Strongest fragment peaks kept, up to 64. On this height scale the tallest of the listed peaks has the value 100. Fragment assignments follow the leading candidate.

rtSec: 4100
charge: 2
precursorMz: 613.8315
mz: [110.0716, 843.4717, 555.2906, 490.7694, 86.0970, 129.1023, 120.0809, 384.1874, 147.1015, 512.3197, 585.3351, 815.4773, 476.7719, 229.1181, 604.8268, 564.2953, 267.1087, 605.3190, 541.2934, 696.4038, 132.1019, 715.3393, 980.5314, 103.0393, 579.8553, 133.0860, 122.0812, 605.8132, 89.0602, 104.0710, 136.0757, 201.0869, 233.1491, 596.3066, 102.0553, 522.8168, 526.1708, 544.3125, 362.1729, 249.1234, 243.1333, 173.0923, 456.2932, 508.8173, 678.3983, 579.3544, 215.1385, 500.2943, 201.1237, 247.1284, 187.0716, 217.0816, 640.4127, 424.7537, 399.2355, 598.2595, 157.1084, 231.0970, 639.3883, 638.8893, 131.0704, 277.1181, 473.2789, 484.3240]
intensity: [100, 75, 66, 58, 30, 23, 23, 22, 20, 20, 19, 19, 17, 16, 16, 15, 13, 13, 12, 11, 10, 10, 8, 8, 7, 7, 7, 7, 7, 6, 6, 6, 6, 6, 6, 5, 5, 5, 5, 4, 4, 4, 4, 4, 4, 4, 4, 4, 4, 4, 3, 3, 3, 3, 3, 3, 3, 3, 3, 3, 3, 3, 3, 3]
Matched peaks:
  110.0716 H immonium
  843.4717 b7
  555.2906 b9(2+)
  490.7694 b8(2+)
  86.0970 L/I immonium
  120.0809 F immonium
  384.1874 y3
  512.3197 b4
  815.4773 a7
  229.1181 y2-H2O
  604.8268 prec-H2O(2+)
  267.1087 int(HE)
  605.3190 prec-NH3(2+)
  696.4038 b6
  715.3393 y6
  980.5314 b8
  102.0553 E immonium
  243.1333 int(EL)
  678.3983 b6-H2O
  215.1385 int(EL-CO)
  247.1284 y2
  399.2355 b3
  598.2595 int(PSFHE)
  484.3240 a4
Leading candidate: RELLPSFHEV
Match confidence: 0.99
Modifications: none | Theoretical neutral mass: 1225.6455 Da | Precursor mass error: +2.4 ppm | Explained intensity: 66% | From protein: Suppressor of tumorigenicity 7 protein (ST7, Q9NRC1) | Organism: Homo sapiens | Precursor neutral mass: 1225.648 Da | Residues whose order the peaks leave open: R1-L3, P5-S6

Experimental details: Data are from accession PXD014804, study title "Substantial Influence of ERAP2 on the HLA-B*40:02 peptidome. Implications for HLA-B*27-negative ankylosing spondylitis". The material is from Homo sapiens. Conditions of this sample: strain: HMy2.C1R transfected with HLA-B*40:02; material: B lymphoblastoid cells; extract: HLA class I-bound peptides (W6/32 immunoaffinity, acid elution). The peptides were analyzed without enzymatic digestion. Measured on Q Exactive (HCD).